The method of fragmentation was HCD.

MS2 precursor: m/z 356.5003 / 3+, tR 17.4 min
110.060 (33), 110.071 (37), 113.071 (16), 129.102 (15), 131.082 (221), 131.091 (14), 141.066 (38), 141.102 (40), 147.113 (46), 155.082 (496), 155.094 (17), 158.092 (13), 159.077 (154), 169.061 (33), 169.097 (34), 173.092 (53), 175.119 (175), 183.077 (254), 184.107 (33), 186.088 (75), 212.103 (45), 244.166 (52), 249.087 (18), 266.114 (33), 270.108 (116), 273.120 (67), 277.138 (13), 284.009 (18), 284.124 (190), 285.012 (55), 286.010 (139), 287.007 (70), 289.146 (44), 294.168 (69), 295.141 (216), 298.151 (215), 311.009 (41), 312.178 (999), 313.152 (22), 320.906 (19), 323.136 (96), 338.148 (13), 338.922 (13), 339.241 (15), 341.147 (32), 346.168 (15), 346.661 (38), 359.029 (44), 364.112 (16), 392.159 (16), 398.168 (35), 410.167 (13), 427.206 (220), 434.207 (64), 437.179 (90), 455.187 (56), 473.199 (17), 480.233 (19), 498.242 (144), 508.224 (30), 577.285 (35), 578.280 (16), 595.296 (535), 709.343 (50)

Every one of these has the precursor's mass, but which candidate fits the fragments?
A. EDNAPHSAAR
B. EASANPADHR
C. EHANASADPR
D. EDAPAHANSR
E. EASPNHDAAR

The peptide is EASANPADHR (B).

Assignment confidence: 99%
Peak labels:
imm. H 110.071
int AS-CO 131.082
int AS-H2O 141.066
int PA-CO 141.102
y1-NH3 158.092
int AS 159.077
int PA 169.097
a2 173.092
y1 175.119
b2-H2O 183.077
int NP-CO 184.107
int AN 186.088
int NP 212.103
b3-H2O 270.108
int SAN 273.120
int PAD 284.124
y5-H2O(2+) 289.146
y2-H2O 294.168
y5(2+) 298.151
y2 312.178
b4-H2O 341.147
y6-H2O(2+) 346.168
y6-NH3(2+) 346.661
int NPAD 398.168
y3 427.206
y8(2+) 434.207
b5-H2O 455.187
b5 473.199
y4-H2O 480.233
y4 498.242
y5-H2O 577.285
y5 595.296
y6 709.343